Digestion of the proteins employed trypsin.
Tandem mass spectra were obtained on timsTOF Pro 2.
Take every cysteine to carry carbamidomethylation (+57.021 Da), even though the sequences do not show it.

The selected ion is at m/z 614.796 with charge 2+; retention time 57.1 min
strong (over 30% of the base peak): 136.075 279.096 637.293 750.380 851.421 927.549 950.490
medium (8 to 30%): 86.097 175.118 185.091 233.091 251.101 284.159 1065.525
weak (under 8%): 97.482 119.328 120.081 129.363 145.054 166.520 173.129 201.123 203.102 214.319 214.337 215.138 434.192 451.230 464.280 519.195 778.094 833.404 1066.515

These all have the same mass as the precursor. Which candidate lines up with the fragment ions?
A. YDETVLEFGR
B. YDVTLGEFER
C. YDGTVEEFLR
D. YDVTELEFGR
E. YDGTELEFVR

B: YDVTLGEFER. b and y ions matched: 4 for A, 8 for B, 4 for C, 6 for D and 4 for E.

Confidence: 99%
Fragment ions:
m/z 86.10: imm(L/I)
m/z 120.08: imm(F)
m/z 136.08: imm(Y)
m/z 173.13: internal-VT-CO
m/z 175.12: y1
m/z 201.12: internal-VT
m/z 215.14: internal-TL
m/z 251.10: a2
m/z 279.10: b2
m/z 451.23: y3
m/z 637.29: y5
m/z 750.38: y6
m/z 833.40: y7-H2O
m/z 851.42: y7
m/z 950.49: y8
m/z 1065.53: y9